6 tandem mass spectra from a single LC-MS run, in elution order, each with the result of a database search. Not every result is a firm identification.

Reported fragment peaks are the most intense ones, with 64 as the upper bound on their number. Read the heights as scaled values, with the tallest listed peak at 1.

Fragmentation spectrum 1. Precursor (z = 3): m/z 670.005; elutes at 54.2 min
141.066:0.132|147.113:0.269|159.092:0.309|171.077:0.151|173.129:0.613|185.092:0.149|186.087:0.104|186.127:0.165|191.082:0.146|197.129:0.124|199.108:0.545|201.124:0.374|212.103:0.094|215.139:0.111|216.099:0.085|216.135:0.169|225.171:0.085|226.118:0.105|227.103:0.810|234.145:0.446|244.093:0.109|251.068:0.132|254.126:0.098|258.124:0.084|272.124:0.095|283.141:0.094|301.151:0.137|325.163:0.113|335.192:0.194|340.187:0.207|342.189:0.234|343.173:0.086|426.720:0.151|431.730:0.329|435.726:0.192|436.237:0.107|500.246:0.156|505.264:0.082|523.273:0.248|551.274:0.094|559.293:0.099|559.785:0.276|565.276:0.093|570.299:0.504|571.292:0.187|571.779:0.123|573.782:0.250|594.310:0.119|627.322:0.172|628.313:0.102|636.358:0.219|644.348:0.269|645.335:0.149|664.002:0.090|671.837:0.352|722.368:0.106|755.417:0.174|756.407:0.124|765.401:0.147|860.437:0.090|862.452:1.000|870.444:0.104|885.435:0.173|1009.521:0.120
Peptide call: ANRLDGKN[Deamidated]EFPEISTTSK
Chance of being right: 0.98
What each peak is: y1 147.113, internal IS-28 173.129, b2 186.087, internal PE-28 199.108, internal IS 201.124, y2-18 216.135, internal PE 227.103, y2 234.145, internal DGK 301.151, b3-17 325.163, y3 335.192, internal PEI 340.187, b3 342.189, b8-18^2 426.720, y8^2 431.730, b8^2 435.726, y4 436.237, b9^2 500.246, y9^2 505.264, y5 523.273, b5 570.299, b10^2 573.782, b6 627.322, y6 636.358, precursor-18^3 664.002, b7 755.417, y7 765.401, y8 862.452, b8 870.444, y9 1009.521

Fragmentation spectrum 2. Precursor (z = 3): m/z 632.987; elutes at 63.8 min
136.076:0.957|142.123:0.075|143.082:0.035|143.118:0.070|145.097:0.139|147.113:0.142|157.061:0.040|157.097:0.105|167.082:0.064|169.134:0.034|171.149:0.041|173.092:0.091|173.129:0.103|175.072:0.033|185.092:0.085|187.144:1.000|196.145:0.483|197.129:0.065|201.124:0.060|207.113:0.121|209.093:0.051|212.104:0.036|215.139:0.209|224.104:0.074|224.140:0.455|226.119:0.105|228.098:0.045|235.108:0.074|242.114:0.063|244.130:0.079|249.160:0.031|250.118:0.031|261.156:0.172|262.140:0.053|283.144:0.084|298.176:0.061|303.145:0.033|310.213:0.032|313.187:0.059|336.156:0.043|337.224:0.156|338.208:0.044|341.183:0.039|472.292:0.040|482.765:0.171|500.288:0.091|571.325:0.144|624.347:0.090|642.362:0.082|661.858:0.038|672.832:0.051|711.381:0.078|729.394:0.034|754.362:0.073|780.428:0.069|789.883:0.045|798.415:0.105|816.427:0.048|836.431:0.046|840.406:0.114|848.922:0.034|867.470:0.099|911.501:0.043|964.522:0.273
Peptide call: TLTAYFTNYRVTSDNK at M+3
Chance of being right: 0.90
What each peak is: imm. Y 136.076, internal TA-28 145.097, y1 147.113, internal TA 173.092, internal VT-28 173.129, a2 187.144, b2-18 197.129, internal VT 201.124, internal AY-28 207.113, b2 215.139, internal AY 235.108, y2-17 244.130, y2 261.156, b3-18 298.176, internal TAY 336.156, y11^2 672.832, y12^2 754.362, y13^2 789.883, y14^2 840.406

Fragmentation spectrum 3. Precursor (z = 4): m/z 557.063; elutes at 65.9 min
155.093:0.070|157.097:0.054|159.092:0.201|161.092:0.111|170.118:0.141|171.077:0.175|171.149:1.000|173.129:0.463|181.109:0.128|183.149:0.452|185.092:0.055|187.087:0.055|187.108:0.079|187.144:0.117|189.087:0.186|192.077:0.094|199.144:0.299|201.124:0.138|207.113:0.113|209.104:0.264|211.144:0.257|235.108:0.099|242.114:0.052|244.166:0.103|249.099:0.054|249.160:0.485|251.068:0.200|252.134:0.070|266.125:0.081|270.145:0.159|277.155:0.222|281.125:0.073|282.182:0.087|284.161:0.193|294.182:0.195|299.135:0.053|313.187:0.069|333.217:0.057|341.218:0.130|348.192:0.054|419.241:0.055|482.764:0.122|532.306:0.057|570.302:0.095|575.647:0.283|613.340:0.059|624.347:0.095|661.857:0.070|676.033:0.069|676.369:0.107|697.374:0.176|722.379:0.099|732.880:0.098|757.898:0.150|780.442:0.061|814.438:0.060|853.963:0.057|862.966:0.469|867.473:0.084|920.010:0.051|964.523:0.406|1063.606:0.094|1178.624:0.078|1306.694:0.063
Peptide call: VVSTLPIAHQDWLRGKEFK at M+1
Chance of being right: 0.99
What each peak is: imm. W 159.092, a2 171.149, b2 199.144, y2-17 277.155, internal PIA 282.182, y2 294.182, internal PIAH 419.241, y8^2 532.306, y14^3 575.647, y15^3 613.340, y17^3 676.033, y17^3 iso1 676.369, y11^2 722.379, y12^2 757.898, y13^2 814.438, y14-18^2 853.963, y14^2 862.966, y8 1063.606, y9 1178.624, y10 1306.694

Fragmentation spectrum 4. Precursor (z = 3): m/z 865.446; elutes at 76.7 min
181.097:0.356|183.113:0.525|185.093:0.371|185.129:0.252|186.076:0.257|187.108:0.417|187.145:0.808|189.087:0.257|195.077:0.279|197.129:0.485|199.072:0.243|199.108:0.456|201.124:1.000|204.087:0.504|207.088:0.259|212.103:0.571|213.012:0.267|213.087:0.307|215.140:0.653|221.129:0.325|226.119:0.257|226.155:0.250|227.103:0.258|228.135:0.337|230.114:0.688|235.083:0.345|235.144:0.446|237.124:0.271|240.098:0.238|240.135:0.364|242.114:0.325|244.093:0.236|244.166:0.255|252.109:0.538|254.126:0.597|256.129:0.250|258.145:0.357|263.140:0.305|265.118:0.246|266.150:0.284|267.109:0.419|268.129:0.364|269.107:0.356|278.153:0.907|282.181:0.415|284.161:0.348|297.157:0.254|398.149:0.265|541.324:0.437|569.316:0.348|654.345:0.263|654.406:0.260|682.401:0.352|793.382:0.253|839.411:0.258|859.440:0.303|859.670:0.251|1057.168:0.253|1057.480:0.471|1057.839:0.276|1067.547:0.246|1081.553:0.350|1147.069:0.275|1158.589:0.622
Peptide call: NRVQAIINALQESGRTYTANDMK at M+1
Chance of being right: 0.60
Lower-ranked matches: none of these (0.40)
What each peak is: b2-17 254.126, y2 278.153, a5 541.324, b5 569.316, a6 654.406, b6 682.401, precursor-17^3 859.440, b21^2 1158.589

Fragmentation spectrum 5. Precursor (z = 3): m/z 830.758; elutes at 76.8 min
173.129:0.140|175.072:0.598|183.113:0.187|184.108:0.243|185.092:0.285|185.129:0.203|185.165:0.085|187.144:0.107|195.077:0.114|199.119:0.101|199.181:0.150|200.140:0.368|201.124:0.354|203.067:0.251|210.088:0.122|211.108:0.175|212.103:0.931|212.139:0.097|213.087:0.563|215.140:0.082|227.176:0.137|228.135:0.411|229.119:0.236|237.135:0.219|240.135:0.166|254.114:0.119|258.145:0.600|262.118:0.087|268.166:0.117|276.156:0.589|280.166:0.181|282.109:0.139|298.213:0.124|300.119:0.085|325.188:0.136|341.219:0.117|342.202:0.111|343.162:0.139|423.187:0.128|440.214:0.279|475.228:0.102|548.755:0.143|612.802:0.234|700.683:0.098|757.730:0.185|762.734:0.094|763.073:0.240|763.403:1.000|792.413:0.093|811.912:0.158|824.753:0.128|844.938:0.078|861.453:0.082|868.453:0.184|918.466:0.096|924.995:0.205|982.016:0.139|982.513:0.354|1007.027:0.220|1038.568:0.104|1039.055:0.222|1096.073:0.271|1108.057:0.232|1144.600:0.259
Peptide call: DSPNLN[Deamidated]LIALVDRSPRYSSDEK
Chance of being right: 0.85
Lower-ranked matches: DSPN[Deamidated]LNLIALVDRSPRYSSDEK (0.05)
What each peak is for the leading candidate: a2 175.072, b2 203.067, y2-18 258.145, y2 276.156, b3-18 282.109, internal LIA 298.213, b3 300.119, internal PNL 325.188, internal LN[Deamidated]L 342.202, internal NLN[Deamidated] 343.162, internal PNLN[Deamidated] 440.214, y10^2 612.802, y20^3 763.403, y21^3 792.413, y14^2 811.912, precursor-18^3 824.753, y16^2 924.995, y17^2 982.513, b18^2 1007.027, y18^2 1039.055, y19^2 1096.073, b20^2 1108.057, y20^2 1144.600

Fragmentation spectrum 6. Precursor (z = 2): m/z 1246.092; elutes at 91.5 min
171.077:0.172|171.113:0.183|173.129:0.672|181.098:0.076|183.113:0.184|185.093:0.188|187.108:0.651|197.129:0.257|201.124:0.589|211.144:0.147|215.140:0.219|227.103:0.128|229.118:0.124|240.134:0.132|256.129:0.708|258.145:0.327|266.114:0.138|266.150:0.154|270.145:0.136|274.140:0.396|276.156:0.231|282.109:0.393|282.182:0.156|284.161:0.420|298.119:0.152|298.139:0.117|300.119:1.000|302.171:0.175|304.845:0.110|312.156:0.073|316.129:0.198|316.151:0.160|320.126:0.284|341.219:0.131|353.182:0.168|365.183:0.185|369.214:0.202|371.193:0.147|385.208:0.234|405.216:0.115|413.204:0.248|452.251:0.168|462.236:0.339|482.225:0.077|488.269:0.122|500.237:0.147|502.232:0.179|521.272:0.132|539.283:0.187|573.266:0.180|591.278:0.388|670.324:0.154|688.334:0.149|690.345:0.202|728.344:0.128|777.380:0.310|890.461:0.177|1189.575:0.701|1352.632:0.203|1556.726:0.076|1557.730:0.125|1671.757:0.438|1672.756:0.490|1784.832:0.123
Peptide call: VSLTC[Carbamidomethyl]M[Oxidation]INGFYPSDISVEWEK
Chance of being right: 0.90
Termini: one end was not made by the enzyme
What each peak is: b2 187.108, y2-18 258.145, y2 276.156, internal PSD-18 282.109, b3-18 282.182, internal SLT-18 284.161, internal SDI-18 298.139, internal PSD 300.119, internal SLT 302.171, internal SDI 316.151, internal PSDI 413.204, y3 462.236, internal PSDIS 500.237, internal SVEW 502.232, y4-18 573.266, y4 591.278, y5 690.345, y6 777.380, y7 890.461, y10 1189.575, y11 1352.632, y13 1556.726, y13 iso1 1557.730

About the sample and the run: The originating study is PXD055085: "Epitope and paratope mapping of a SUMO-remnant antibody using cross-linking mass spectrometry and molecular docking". enzyme=trypsin. MS/MS fragmentation: HCD.